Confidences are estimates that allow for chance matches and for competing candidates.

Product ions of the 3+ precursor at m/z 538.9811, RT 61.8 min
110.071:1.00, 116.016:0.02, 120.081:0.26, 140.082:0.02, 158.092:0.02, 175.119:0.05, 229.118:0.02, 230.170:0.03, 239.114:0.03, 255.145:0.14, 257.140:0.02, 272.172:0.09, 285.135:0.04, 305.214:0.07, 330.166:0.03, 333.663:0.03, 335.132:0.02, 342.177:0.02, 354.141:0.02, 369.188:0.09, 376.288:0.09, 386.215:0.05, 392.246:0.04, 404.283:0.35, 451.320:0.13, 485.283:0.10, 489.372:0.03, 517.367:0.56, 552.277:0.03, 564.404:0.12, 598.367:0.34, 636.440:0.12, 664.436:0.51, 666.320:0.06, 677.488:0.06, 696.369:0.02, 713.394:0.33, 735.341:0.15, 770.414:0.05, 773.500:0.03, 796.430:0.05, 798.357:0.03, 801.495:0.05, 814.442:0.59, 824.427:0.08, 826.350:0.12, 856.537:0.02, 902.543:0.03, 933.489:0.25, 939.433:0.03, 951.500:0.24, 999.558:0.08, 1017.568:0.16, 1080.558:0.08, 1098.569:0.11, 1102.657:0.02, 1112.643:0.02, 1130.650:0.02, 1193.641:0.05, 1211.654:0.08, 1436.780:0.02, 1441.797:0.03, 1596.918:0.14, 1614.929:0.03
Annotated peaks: 175.119 is y1; 272.172 is y2; 386.215 is y3; 485.283 is y4; 598.367 is y5; 713.394 is y6; 814.442 is y7; 951.500 is y8; 1098.569 is y9; 1211.654 is y10; 404.283 is b1; 517.367 is b2; 664.436 is b3; 801.495 is b4; 902.543 is b5; 1017.568 is b6; 1130.650 is b7; 158.092 is y1-NH3; 255.145 is y2-NH3; 369.188 is y3-NH3; 696.369 is y6-NH3; 796.430 is y7-H2O; 933.489 is y8-H2O; 1080.558 is y9-H2O; 1193.641 is y10-H2O; 392.246 is b4-H2O++; 999.558 is b6-H2O; 1112.643 is b7-H2O; 376.288 is a1; 489.372 is a2; 636.440 is a3; 773.500 is a4; 1102.657 is a7; 1614.929 is prec; 229.118 is DL internal; 239.114 is HT internal; 257.140 is FH-CO internal; 285.135 is FH internal; 330.166 is TDL internal; 354.141 is HTD internal; 110.071 is imm(H); 120.081 is imm(F); 305.214 is cleaved tag
Sequences that fit: {"[TMTpro]-VLFHTDLVNPR": 0.99}
Molecular formula: C68[13C]7H120N18[15N]2O19
Monoisotopic mass: 1613.9214 Da
Precursor error: +0.0 ppm
Intensity explained: 84%
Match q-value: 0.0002
Protein match: Nidogen-2 (Nid2, B5DFC9)
Residues the ladder does not order: none
Likely interfering peptide: [TMTpro]-SC[Carbamidomethyl]NC[Carbamidomethyl]LLLK[TMTpro] [z=3] - 451.320 is y1; 552.277 is b2; 564.404 is y2; 666.320 is b3; 677.488 is y3; 826.350 is b4; 939.433 is b5

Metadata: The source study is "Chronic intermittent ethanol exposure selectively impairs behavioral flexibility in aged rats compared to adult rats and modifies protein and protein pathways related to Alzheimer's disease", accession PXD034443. Biological source: Rattus norvegicus. Young adult (8 weeks) and aged (70 weeks) rats received ethanol or water by gavage every other day ten times, then were tested for spatial memory and behavioral flexibility. Hippocampal proteomes and phosphoproteomes were compared between ethanol- and water-treated rats within each age group using TMTpro multiplexing, with one plex per age group fractionated into many runs. Recorded for this sample: material: hippocampus; time: young adult (8 weeks old at start); tmt mix: ethanol gavage and water gavage rats; fraction: 14. Protease for the digest: trypsin. These spectra were measured on Q Exactive HF.